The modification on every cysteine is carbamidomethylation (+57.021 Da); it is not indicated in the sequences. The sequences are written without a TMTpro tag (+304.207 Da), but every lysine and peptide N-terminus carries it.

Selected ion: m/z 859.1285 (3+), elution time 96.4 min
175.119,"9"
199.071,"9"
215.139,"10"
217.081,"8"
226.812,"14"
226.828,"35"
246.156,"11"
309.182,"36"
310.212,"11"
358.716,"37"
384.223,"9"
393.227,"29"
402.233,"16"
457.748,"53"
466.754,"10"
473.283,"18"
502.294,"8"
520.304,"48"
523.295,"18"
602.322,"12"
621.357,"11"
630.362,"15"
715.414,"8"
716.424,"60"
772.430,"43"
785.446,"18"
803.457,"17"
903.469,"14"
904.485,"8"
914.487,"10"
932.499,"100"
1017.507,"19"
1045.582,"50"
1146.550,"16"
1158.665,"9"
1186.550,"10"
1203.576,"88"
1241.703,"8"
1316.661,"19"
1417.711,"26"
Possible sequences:
#1 NTPVSELITLGENMGLENLAR: 99%
PTMs: only the fixed ones
Theoretical neutral mass: 2574.3648 Da
Mass error: -0.4 ppm
Matched intensity: 68%
Bond coverage: 17 of 20
Ions assigned:
175.119,"9" y1
199.071,"9" internal SE-18
215.139,"10" internal IT
217.081,"8" internal SE
226.812,"14" unassigned
226.828,"35" unassigned
246.156,"11" y2
309.182,"36" unassigned
310.212,"11" unassigned
358.716,"37" unassigned
384.223,"9" unassigned
393.227,"29" unassigned
402.233,"16" unassigned
457.748,"53" unassigned
466.754,"10" unassigned
473.283,"18" y4
502.294,"8" b2-18
520.304,"48" b2
523.295,"18" unassigned
602.322,"12" y5
621.357,"11" unassigned
630.362,"15" unassigned
715.414,"8" y6
716.424,"60" b4
772.430,"43" y7
785.446,"18" b5-18
803.457,"17" b5
903.469,"14" y8
904.485,"8" unassigned
914.487,"10" b6-18
932.499,"100" b6
1017.507,"19" y9
1045.582,"50" b7
1146.550,"16" y10
1158.665,"9" b8
1186.550,"10" y11-17
1203.576,"88" y11
1241.703,"8" b9-18
1316.661,"19" y12
1417.711,"26" y13

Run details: Enzymatic digestion was performed using trypsin. Run on Orbitrap Fusion Lumos.